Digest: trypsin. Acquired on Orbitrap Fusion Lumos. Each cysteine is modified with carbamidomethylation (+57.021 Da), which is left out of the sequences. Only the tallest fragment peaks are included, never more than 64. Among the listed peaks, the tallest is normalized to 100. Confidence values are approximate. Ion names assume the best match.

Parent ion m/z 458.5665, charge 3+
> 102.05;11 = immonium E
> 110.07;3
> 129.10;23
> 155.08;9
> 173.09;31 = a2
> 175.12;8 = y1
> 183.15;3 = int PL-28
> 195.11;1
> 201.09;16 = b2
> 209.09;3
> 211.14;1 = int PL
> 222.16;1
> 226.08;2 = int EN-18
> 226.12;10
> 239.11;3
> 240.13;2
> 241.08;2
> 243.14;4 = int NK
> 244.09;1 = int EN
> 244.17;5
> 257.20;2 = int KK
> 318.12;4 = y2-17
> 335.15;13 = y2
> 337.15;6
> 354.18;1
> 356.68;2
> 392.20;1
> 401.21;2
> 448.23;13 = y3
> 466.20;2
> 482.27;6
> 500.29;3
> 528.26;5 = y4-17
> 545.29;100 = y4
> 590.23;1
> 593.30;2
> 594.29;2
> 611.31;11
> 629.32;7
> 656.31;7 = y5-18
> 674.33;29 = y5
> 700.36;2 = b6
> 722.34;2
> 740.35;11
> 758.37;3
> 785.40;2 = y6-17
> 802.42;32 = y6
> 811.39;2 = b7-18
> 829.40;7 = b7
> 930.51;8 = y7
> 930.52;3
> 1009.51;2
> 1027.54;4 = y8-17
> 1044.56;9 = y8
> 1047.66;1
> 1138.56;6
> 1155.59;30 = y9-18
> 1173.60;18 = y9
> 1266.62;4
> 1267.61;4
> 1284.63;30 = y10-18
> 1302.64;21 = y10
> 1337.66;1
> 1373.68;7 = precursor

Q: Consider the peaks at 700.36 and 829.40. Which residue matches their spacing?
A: The gap comes to 129.04. The residue that fits is glutamate (E), residue mass 129.04.

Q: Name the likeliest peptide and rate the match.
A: {"AEENKKEPLCR": "near certain, 99%"}

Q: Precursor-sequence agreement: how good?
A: The expected m/z is 458.5662, making the error +0.6 ppm.

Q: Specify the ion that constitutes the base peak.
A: The m/z 545.29 peak is y4, meaning the last 4 residues (PLCR), charge 1+.

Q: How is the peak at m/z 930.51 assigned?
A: For m/z 930.51, the assignment is y7: the last 7 residues (KKEPLCR), charge 1+.